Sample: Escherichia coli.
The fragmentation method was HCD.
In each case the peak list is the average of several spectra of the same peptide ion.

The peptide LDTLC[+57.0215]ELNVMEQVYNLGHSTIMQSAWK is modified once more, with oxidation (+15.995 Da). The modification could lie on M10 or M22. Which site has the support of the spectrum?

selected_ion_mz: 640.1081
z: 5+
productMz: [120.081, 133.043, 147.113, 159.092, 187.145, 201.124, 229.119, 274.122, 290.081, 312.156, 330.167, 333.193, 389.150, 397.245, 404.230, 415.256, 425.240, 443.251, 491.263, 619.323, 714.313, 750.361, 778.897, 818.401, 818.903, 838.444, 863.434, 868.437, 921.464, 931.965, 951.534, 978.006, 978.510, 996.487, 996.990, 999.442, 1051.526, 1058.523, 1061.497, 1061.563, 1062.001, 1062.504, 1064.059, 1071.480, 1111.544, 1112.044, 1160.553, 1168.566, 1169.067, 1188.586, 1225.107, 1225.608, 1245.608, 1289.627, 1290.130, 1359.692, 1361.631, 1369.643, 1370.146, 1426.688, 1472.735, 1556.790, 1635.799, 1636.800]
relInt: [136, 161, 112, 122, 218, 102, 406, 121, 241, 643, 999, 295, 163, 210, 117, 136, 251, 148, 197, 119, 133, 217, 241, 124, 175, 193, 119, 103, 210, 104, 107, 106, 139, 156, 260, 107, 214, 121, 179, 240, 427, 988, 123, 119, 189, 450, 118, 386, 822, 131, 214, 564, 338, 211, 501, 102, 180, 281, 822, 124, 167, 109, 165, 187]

The position is M10, as in LDTLC[+57.0215]ELNVM[+15.9949]EQVYNLGHSTIMQSAWK. y6 at 750.361, y9 at 1051.526 and y11 at 1245.608 can be explained by M10 but not by M22.

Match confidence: 99%
What each peak is: b3 = 330.167 | y18-NH3^2 2nd isotope = 1062.504 | b3-H2O = 312.156 | y18-NH3^2 isotope = 1062.001 | b2 = 229.119 | y11 = 1245.608 | y2 = 333.193 | y17^2 isotope = 996.990 | b4-H2O = 425.240 | y6 = 750.361 | y9 = 1051.526 | y4 = 491.263 | y14 isotope = 1636.800 | y18-NH3^2 = 1061.497 | y14^2 isotope = 818.903 | y13 = 1472.735 | y14 = 1635.799 | immonium C(cam) = 133.043 | y17^2 = 996.487 | b4 = 443.251 | a4 = 415.256 | b6-H2O = 714.313 | y10 = 1188.586 | y14^2 = 818.401 | immonium W = 159.092 | b9 = 1058.523 | y5 = 619.323 | y3 = 404.230 | y1 = 147.113 | y16^2 = 931.965 | a2 = 201.124